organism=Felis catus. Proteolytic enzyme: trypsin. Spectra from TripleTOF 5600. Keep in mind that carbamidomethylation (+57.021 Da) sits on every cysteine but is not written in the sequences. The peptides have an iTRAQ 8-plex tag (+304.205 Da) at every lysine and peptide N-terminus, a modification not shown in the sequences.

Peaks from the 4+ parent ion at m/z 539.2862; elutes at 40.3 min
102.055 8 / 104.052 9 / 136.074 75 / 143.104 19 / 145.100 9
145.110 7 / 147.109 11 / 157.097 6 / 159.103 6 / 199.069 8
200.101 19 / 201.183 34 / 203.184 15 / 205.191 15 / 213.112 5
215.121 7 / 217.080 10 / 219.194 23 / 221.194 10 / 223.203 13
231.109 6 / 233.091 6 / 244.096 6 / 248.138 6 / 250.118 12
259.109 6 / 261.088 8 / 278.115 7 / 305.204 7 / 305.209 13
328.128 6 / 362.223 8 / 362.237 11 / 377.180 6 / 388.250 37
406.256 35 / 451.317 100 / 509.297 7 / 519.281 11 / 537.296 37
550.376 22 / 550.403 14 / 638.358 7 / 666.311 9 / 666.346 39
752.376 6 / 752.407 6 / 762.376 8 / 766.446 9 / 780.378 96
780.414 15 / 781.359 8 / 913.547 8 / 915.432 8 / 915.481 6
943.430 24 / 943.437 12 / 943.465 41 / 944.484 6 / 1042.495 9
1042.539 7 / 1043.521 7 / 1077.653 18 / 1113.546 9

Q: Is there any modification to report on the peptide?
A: No modifications to list.

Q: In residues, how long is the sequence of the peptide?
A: It contains 13 residues.

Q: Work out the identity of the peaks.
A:
102.055 imm E
104.052 imm M
136.074 imm Y
199.069 internal SE-H2O
200.101 internal AQ
217.080 internal SE
233.091 internal ME-CO
261.088 internal ME
305.209 whole tag
377.180 internal NYV
406.256 b1
451.317 y1
509.297 a2
519.281 b2-H2O
537.296 b2
550.376 y2
638.358 a3
666.346 b3
762.376 b4-H2O
766.446 y4
780.378 b4
913.547 y5
943.437 b5
1042.495 b6
1113.546 b7

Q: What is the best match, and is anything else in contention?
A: {"TMENYVAQFSEVK": "99%"}

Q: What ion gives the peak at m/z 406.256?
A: m/z 406.256 corresponds to b1, i.e. the first residue (T), charge 1+.

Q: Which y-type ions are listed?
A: y1, y2, y4 and y5.

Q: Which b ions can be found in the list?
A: b1, b2, b3, b4, b5, b6 and b7.